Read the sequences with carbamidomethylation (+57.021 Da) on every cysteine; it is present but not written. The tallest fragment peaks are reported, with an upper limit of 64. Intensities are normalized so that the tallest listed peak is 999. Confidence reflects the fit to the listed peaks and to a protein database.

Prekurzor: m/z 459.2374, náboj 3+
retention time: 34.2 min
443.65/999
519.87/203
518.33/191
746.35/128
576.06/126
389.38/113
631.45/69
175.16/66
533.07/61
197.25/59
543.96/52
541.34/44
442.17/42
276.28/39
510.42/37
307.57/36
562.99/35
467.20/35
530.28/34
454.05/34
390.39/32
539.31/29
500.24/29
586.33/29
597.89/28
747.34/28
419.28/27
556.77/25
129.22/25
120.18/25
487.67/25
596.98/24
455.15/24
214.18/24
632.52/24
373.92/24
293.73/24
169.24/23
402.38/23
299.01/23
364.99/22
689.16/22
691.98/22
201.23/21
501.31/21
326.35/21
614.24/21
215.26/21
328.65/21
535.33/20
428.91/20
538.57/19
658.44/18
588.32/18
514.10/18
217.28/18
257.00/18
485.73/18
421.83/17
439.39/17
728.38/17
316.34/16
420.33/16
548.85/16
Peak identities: y1 +R = 175.16, y2 +T = 276.28, a1 = 120.18, y4 or b4 = 518.33
Best candidate: M(ox)ELQINIQNTR (0.99)
Mods: oxidation on M1; Calculated mass: 1374.6925 Da; Error: -1.6 ppm; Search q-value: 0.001; Organism: Mus musculus; Observed mass: 1374.690 Da

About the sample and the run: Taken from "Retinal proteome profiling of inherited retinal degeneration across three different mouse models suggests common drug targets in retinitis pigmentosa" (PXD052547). Species: Mus musculus. Experimental condition: material: retina; genotype: RhoP23H/WT heterozygous; health: retinitis pigmentosa model (autosomal dominant). Proteins were subjected to digestion with trypsin. Spectra were acquired by HCD fragmentation; the instrument was Orbitrap Fusion Lumos. Low-resolution MS/MS; allow 0.5 m/z on fragment masses.